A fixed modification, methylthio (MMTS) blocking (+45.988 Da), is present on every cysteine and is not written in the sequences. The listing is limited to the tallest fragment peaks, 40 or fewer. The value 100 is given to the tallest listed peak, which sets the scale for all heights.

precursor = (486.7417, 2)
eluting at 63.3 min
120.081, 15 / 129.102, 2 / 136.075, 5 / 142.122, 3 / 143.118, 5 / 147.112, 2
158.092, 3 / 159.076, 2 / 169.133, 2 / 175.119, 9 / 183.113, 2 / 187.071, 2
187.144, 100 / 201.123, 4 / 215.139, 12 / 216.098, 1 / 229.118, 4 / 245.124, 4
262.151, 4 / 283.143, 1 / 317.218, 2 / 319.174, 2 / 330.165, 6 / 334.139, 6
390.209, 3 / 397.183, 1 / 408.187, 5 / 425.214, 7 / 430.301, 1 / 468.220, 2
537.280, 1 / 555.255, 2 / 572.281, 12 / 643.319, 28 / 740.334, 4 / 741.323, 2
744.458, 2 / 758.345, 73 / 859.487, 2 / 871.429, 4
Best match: TLDAFYSR (prob. 99%)
PTMs: none
Elemental formula: C44H65N11O14
Error: -2.5 ppm
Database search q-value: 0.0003
Measured neutral mass: 971.469 Da
Marked peaks: {"120.081": "imm F", "136.075": "imm Y", "158.092": "y1-17", "159.076": "int. DA-28", "175.119": "y1", "187.071": "int. DA", "187.144": "a2", "215.139": "b2", "245.124": "y2-17", "262.151": "y2", "330.165": "b3", "334.139": "int. DAF", "408.187": "y3-17", "425.214": "y3", "555.255": "y4-17", "572.281": "y4", "643.319": "y5", "740.334": "y6-18", "741.323": "y6-17", "758.345": "y6", "871.429": "y7"}
Likely interfering peptide: LDSQVIGLK/2 at m/z 486.79, with y1 147.112, b2 229.118, y3 317.218, y4 430.301, y7 744.458, y8 859.487

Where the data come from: Derived from Marchantia polymorpha. The digest was prepared with trypsin. For these measurements the instrument was Orbitrap Exploris 480 and fragmentation was done by HCD.